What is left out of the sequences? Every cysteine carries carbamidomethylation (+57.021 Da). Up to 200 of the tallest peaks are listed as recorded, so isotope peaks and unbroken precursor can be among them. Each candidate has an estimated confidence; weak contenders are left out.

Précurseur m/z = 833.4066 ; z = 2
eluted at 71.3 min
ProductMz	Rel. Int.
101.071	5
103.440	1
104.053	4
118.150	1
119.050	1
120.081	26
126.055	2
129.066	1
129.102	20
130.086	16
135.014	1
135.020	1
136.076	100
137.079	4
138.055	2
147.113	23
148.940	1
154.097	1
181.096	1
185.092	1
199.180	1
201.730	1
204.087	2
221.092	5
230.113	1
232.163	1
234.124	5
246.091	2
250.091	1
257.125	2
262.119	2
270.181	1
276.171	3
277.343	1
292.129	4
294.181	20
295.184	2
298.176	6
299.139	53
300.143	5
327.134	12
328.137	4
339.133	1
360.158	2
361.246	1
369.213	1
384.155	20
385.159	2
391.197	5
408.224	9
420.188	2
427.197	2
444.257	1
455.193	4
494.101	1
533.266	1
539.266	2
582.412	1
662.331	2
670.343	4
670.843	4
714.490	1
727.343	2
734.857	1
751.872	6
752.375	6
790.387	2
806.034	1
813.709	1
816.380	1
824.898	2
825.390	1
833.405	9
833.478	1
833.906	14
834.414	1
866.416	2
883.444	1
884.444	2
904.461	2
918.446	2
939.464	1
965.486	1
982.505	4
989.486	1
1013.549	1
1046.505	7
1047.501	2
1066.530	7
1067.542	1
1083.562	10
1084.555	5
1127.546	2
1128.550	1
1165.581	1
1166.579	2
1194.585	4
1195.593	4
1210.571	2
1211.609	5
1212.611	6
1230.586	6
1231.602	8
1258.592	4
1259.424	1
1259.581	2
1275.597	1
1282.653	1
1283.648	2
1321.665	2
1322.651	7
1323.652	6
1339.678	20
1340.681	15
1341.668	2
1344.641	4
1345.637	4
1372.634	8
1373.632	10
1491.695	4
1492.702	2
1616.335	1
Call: YYGAQTVRSTMNFK
Match confidence: 0.99
Calculated monoisotopic mass: 1664.7981 Da
Explained intensity: 85%
Protein match: Fumarate hydratase, mitochondrial (Fh, P97807)
Residues: 64-77
Taxon: Mus musculus
Annotation: imm(Q) (101.07), imm(M) (104.05), imm(F) (120.08), internal-GA (129.07), y1-H2O (129.10), y1-NH3 (130.09), imm(Y) (136.08), imm(Y) iso1 (137.08), y1 (147.11), internal-YG (221.09), internal-QT (230.11), internal-NF-CO (234.12), internal-MN (246.09), internal-GAQ (257.13), internal-NF (262.12), y2-H2O (276.17), internal-YGA (292.13), y2 (294.18), y2 iso1 (295.18), a2 (299.14), a2 iso1 (300.14), b2 (327.13), b2 iso1 (328.14), b3 (384.16), b3 iso1 (385.16), y3-NH3 (391.20), y3 (408.22), internal-YGAQ (420.19), a4 (427.20), internal-TVRS (444.26), b4 (455.19), y4 (539.27), y12^2 (670.34), y12^2 iso1 (670.84), y6 (727.34), y13^2 (751.87), y13^2 iso1 (752.38), p-NH3^2 (824.90), p^2 (833.41), p^2 iso1 (833.91), p^2 iso2 (834.41), y7-NH3 (866.42), y7 (883.44), y7 iso1 (884.44), b8 (939.46), y8-NH3 (965.49), y8 (982.51), y9-NH3 (1066.53), y9-NH3 iso1 (1067.54), y9 (1083.56), b10 (1127.55), b10 iso1 (1128.55), y10-NH3 (1194.59), y10-NH3 iso1 (1195.59), y10 (1211.61), y10 iso1 (1212.61), a11 (1230.59), b11 (1258.59), y11 (1282.65), y11 iso1 (1283.65), y12-H2O (1321.67), y12-NH3 (1322.65), y12-NH3 iso1 (1323.65), y12 (1339.68), y12 iso1 (1340.68), a12 (1344.64), a12 iso1 (1345.64), b12 (1372.63), b12 iso1 (1373.63)

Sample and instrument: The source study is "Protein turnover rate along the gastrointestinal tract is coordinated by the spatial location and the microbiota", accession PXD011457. The sample analysed here came from Mus musculus. Sample details: fraction: SAX fraction pH 11. The protein sample was treated with trypsin for digestion. Fragmentation type: HCD.